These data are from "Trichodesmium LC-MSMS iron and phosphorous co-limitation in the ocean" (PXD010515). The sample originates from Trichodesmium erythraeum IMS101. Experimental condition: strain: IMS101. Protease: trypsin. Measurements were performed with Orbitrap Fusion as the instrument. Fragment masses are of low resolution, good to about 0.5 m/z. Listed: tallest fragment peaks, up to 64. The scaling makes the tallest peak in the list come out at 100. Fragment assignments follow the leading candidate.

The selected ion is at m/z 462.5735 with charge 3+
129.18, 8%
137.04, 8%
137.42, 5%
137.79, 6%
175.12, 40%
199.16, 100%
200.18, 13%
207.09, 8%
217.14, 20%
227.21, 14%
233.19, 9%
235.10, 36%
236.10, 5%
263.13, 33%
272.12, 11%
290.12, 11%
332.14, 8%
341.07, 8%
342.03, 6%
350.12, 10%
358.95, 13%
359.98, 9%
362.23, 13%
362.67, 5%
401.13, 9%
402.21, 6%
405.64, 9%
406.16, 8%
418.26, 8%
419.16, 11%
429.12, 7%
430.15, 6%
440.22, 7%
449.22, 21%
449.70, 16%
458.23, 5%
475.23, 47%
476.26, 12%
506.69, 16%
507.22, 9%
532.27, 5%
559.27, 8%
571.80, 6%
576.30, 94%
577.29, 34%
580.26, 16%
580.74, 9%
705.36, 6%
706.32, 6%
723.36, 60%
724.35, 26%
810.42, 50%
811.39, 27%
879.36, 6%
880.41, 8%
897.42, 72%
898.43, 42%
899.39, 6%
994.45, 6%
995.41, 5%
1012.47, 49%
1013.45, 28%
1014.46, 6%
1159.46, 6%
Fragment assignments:
175.12,y1
290.12,y2
418.26,y3
475.23,y4
723.36,y6
362.23,y6++
897.42,y8
449.22,y8++
1012.47,y9
506.69,y9++
1159.46,y10
580.26,y10++
227.21,b2
272.12,y2-H2O
401.13,y3-NH3
458.23,y4-NH3
705.36,y6-H2O
706.32,y6-NH3
880.41,y8-NH3
440.22,y8-H2O++
994.45,y9-H2O
199.16,a2
405.64,y7++ or b7++
576.30,y5 or b5
810.42,y7 or b7
476.26,y4 isotope
724.35,y6 isotope
898.43,y8 isotope
1013.45,y9 isotope
Sequences that fit:
* LIFDSSFTGKDR, probability 99%
Molecular formula: C62H96N16O20
Monoisotopic mass: 1384.6987 Da
Precursor mass error: -0.0 ppm
Matched intensity: 67%
Cleavages seen: 8 of 11
Protein's organism: Trichodesmium erythraeum
Neutral mass: 1384.699 Da
Residues the ladder does not order: F7-T8